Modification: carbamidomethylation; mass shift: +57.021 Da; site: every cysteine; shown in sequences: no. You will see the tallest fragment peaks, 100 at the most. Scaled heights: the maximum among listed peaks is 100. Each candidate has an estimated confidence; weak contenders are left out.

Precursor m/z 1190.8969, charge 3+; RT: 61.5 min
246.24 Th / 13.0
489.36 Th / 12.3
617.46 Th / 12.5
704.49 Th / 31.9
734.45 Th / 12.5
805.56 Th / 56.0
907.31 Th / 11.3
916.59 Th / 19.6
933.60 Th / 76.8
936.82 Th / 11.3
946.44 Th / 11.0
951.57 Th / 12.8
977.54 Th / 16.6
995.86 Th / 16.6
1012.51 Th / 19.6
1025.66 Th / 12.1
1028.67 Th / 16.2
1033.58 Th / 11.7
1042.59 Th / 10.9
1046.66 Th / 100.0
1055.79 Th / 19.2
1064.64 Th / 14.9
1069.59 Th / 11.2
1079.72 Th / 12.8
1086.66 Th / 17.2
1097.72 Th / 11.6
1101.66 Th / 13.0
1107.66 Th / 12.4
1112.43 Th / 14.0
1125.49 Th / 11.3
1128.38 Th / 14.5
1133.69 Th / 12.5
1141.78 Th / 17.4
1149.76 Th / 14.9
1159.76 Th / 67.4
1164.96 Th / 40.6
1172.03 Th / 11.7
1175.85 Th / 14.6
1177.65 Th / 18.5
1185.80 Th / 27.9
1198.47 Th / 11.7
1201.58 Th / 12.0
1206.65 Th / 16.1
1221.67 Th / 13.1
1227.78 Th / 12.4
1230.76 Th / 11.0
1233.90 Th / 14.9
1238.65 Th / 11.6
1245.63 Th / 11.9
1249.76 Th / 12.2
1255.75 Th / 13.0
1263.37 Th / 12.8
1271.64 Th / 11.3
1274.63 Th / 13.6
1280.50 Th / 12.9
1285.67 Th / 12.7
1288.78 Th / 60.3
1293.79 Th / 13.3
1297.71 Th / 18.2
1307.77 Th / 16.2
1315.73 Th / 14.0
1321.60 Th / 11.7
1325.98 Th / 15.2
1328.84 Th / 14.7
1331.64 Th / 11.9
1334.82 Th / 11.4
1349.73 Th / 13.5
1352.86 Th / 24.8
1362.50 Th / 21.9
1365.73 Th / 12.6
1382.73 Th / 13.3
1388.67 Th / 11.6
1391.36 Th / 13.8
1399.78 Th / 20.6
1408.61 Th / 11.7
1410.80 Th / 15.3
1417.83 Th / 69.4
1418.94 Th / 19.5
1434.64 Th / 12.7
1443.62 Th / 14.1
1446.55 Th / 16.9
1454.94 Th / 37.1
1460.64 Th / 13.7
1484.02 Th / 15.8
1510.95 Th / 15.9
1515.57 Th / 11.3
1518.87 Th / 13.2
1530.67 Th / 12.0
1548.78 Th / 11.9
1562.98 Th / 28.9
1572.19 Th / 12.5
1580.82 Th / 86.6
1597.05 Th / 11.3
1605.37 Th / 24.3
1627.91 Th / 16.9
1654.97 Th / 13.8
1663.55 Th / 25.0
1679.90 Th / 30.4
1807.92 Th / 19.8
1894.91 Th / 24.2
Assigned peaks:
b2 246.24
y4 489.36
y5 617.46
y6 704.49
b7 734.45
y7 805.56
y8 933.60
b18++ 946.44
b9 977.54
y9-H2O 1028.67
y9 1046.66
y19++ 1055.79
y20++ 1112.43
y10 1159.76
b11-H2O 1201.58
b22++ 1206.65
y22++ 1233.90
b23++ 1263.37
y11 1288.78
y23++ 1297.71
y12-H2O 1399.78
y12 1417.83
y12 iso1 1418.94
y26++ 1454.94
y27++ 1518.87
b14-H2O 1530.67
b14 1548.78
y13 1580.82
y30++ 1663.55
y14 1679.90
y16 1807.92
y17 1894.91
Rank 1: NMDSSQADQQNELSKSGAVYEEILQTSQNISR, probability 0.99
Molecular formula: C145H236N44O59S; Monoisotopic mass: 3569.6540 Da; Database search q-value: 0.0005; Species: Pogona vitticeps; Measured neutral mass: 3569.669 Da; Order not fixed by the main ion series: N1-M2, D3-S5, D8-Q9, N11-E12, G17-A18, N29-R32

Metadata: The sample was obtained from Pogona vitticeps. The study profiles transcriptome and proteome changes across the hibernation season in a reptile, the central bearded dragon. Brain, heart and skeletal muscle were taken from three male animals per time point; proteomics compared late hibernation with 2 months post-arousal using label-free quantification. The enzyme used for digestion was trypsin. The experiment used Orbitrap Fusion Lumos as its mass spectrometer. The fragment scans are low resolution (about ±0.5 m/z).